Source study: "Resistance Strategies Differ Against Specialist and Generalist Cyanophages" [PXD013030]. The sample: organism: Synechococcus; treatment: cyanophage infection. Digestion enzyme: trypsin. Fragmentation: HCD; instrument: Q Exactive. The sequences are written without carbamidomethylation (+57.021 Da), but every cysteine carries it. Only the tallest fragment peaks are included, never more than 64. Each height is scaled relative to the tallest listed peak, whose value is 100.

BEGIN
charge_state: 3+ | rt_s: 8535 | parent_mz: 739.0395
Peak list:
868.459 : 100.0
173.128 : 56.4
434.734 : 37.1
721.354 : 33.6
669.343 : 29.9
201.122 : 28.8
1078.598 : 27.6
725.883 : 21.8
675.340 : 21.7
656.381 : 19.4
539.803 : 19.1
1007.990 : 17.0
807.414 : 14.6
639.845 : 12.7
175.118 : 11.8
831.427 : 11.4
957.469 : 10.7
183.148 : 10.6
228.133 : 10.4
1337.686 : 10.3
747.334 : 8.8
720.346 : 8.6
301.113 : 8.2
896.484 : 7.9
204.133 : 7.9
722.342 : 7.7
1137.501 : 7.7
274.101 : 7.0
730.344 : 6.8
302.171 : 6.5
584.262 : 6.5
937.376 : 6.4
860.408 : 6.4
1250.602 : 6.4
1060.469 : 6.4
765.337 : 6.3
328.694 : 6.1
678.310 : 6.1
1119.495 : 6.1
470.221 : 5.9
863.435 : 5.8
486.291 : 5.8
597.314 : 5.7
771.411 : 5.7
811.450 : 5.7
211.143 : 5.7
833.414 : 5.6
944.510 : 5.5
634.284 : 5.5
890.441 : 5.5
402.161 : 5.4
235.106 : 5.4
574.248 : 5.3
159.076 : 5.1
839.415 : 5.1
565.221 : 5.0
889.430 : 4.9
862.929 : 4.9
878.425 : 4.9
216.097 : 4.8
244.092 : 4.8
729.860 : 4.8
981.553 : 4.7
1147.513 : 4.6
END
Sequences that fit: no confident match
Precursor neutral mass: 2214.097 Da